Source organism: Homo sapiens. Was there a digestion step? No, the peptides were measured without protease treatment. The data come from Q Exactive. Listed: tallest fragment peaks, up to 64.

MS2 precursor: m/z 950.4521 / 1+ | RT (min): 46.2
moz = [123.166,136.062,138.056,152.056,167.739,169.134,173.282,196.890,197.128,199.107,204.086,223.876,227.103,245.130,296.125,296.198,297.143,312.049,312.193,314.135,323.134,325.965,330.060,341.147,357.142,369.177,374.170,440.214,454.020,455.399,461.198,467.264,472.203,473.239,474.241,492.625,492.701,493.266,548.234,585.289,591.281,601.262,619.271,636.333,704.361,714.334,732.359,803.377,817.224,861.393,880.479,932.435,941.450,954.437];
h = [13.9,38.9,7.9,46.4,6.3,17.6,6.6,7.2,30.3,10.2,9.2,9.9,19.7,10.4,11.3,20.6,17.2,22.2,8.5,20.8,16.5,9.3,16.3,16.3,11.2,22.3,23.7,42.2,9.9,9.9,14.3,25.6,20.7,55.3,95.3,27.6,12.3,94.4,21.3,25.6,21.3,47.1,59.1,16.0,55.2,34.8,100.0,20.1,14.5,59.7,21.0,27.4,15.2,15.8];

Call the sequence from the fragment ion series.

The precursor at m/z 950.4521, charge 1+, has a neutral mass of 949.445 Da.

Beginning at a proton (1.007), read the b ions from the N-terminus:
b2 245.130: +244.123 = a gap that fits F + P, or L/I + M (order open)
b3 374.170: +129.040 = E
b4 461.198: +87.028 = S
b5 548.234: +87.036 = S
b6 619.271: +71.037 = A
b7 732.359: +113.088 = L/I
b8 861.393: +129.034 = E
Subtract the last b ion from the whole peptide (MH+, less water): 71.05 = A

Combined: [244.123]ESSALEA. These steps give only the mass of each gap. Each L may be isoleucine.

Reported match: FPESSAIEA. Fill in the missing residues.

- FP: calculated 244.121, observed 244.123
Its calculated mass is 949.439 Da, and the precursor gives 949.445.

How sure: 99%
Peaks accounted for: 245.130: b2; 296.125: internal PES-H2O; 314.135: internal PES; 374.170: b3; 461.198: b4; 472.203: internal PESSA; 548.234: b5; 585.289: internal PESSAI; 591.281: a6; 601.262: b6-H2O; 619.271: b6; 704.361: a7; 714.334: b7-H2O; 732.359: b7; 803.377: y8; 861.393: b8; 932.435: prec-H2O